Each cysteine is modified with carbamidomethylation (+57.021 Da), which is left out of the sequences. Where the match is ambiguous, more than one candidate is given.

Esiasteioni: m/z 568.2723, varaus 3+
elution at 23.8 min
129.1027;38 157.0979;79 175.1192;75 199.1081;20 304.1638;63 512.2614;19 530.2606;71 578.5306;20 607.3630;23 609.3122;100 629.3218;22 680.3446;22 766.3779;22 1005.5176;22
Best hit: VGAPEDEPDLAPAHER [probable]
PTMs: none | Elemental formula: C72H111N21O27 | Calculated mass: 1701.7958 Da | Error: -0.4 ppm | Explained intensity: 70% | Bonds covered: 7 of 15 | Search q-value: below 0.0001 | Neutral mass: 1701.795 Da
Peaks accounted for: 609.3122 -> y5 | 157.0979 -> b2 | 175.1192 -> y1 | 304.1638 -> y2 | 129.1027 -> a2 | 1005.5176 -> y9 | 680.3446 -> y6 | 512.2614 -> y4

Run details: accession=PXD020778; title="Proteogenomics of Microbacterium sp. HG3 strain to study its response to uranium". In terms of species, the sample is from Microbacterium sp. Recorded for this sample: strain: HG3. The digesting enzyme was trypsin. MS/MS acquired on Q Exactive HF.